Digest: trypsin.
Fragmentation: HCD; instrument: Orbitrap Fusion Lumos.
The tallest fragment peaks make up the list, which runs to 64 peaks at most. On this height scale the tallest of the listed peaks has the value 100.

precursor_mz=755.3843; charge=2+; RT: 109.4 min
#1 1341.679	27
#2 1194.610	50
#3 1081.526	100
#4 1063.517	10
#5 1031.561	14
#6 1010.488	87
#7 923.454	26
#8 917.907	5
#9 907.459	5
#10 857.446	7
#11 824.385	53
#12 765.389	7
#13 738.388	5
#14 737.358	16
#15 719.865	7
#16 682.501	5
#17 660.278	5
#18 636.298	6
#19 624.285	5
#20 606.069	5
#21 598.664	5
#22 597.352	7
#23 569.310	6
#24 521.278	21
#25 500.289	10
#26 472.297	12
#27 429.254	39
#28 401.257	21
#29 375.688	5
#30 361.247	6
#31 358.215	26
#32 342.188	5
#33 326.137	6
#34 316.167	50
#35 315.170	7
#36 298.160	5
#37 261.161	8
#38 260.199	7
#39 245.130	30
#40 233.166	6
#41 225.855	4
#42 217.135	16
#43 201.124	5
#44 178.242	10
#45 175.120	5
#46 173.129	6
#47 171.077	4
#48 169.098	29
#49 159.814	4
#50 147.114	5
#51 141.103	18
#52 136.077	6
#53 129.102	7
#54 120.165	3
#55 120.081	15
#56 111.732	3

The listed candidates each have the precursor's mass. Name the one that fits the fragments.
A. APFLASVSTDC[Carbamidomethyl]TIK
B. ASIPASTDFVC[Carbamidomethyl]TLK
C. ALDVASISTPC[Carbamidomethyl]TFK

A

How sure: near certain
Matched peaks:
y1: 147.11
y2: 260.20
y3: 361.25
y4: 521.28
y6: 737.36
y7: 824.39
y8: 923.45
y9: 1010.49
y10: 1081.53
y11: 1194.61
y12: 1341.68
y13²⁺: 719.87
b2: 169.10
b3: 316.17
b4: 429.25
b5: 500.29
y1-H2O: 129.10
y10-H2O: 1063.52
b3-H2O: 298.16
b6-H2O: 569.31
a2: 141.10
a4: 401.26
a5: 472.30
internal PF-CO: 217.14
internal FL-CO: 233.17
internal PF: 245.13
internal FL: 261.16
internal PFL: 358.22
imm. F: 120.08